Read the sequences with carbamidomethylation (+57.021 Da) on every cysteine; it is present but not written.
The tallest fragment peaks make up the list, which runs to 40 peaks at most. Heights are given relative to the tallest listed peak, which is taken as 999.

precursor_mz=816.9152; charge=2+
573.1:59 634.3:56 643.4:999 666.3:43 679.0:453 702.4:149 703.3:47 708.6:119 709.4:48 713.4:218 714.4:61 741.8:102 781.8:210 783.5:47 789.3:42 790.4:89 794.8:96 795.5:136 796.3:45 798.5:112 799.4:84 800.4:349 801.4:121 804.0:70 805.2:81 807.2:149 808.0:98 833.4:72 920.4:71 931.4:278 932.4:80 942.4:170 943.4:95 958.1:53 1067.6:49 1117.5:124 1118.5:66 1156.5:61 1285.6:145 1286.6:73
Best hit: LYAPAWMSPEALQR
Reliability: highly likely
PTMs: none | Calculated mass: 1631.8130 Da | Bond coverage: 6 of 13 | Observed mass: 1631.816 Da
Ion assignments: y11-H2O++ 634.3, y11++ 643.4, y12++ 679.0, b6 702.4, b6 M+1 703.3, y6 713.4, y6 M+1 714.4, y7-NH3 783.5, y7 800.4, y7 M+1 801.4, b7 833.4, b8 920.4, y8 931.4, y8 M+1 932.4, y9 1117.5, y11 1285.6, y11 M+1 1286.6

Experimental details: The material is from Magallana gigas. The sample: material: gill mitochondria; extract: phosphoprotein-enriched mitochondrial proteins. Proteolysis: trypsin. Fragment masses are of low resolution, good to about 0.5 m/z.